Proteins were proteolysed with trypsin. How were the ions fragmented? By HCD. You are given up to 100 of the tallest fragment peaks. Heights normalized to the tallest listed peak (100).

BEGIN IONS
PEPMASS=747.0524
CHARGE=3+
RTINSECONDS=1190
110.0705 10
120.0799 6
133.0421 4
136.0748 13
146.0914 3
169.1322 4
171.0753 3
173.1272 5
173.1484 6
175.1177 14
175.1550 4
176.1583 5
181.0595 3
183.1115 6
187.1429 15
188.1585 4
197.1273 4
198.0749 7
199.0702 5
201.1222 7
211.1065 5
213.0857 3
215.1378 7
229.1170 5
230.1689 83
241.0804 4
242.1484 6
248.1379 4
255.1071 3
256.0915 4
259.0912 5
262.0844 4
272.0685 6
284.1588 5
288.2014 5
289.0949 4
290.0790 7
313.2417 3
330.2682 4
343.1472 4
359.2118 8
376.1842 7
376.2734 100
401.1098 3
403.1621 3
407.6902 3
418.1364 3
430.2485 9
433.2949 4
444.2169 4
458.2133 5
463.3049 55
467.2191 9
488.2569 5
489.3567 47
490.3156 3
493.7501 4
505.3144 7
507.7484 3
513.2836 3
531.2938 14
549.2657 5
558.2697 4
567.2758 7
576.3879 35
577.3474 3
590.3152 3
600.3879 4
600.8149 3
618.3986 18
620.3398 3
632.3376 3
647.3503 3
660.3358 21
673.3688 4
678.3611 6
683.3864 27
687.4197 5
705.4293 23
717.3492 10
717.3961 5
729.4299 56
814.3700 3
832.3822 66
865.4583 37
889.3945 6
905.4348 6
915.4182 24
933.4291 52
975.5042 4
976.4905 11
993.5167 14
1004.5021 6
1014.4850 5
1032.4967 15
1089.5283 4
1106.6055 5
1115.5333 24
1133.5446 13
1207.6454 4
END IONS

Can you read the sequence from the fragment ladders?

Since the precursor at m/z 747.0524 has charge 3+, its neutral mass is 2238.135 Da.

y ladder from the C-terminus, baseline water + proton = 19.018:
y1 376.2734: +357.2556 = K(+229.16)
y2 463.3049: +87.0315 = S
y3 576.3879: +113.0830 = L/I
y4 705.4293: +129.0414 = E
y5 865.4583: +160.0290 = C(+57.02)
y6 993.5167: +128.0584 = Q
y7 1106.6055: +113.0888 = L/I
y8 1207.6454: +101.0399 = T
Taking the last y ion from MH+ leaves 1031.50 = an unassigned stretch

Reading the b ions from the N-terminus, with a proton (1.007) as the start:
b1 359.2118: +358.2045 = E with the terminal +229.16
b2 430.2485: +71.0367 = A
b3 531.2938: +101.0453 = T
b4 660.3358: +129.0420 = E
b6 832.3822: +172.0464 = a mass that would fit D + G
b7 933.4291: +101.0469 = T
b8 1032.4967: +99.0676 = V
b9 1133.5446: +101.0479 = T

Putting the steps together: [+229.1629]-EATE<gap 172.0464>TVTLQC[+57.0215]ELSK[+229.1629]. This is not a full sequence. Each L may be isoleucine.

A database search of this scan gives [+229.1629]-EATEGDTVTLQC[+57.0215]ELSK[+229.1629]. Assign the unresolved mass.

GD weighs 172.048, for the gap of 172.0464.
The peptide's calculated mass is 2238.146 Da.

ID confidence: almost certain, 99%
Ion assignments: {"imm(C(cam))": 133.0421, "internal TV-CO": 173.1272, "internal TV-H2O": 183.1115, "internal TL-CO": 187.1429, "internal TL-H2O": 197.1273, "internal TV": 201.1222, "internal TL": 215.1378, "cleaved tag": 230.1689, "internal LQ": 242.1484, "internal C[+57.0215]E-CO": 262.0844, "internal C[+57.0215]E-H2O": 272.0685, "internal QC[+57.0215]": 289.0949, "internal C[+57.0215]E": 290.0790, "b_1": 359.2118, "y_1": 376.2734, "internal C[+57.0215]EL": 403.1621, "internal QC[+57.0215]E": 418.1364, "b_2": 430.2485, "y_2": 463.3049, "y_6-H2O^2+": 488.2569, "b_3-H2O": 513.2836, "b_3": 531.2938, "y_3": 576.3879, "a_4": 632.3376, "b_4": 660.3358, "y_4-H2O": 687.4197, "y_4": 705.4293, "b_6-H2O": 814.3700, "b_6": 832.3822, "y_5": 865.4583, "a_7": 905.4348, "b_7-H2O": 915.4182, "b_7": 933.4291, "y_6-H2O": 975.5042, "y_6-NH3": 976.4905, "y_6": 993.5167, "a_8": 1004.5021, "b_8-H2O": 1014.4850, "b_8": 1032.4967, "y_7": 1106.6055, "b_9-H2O": 1115.5333, "b_9": 1133.5446, "y_8": 1207.6454}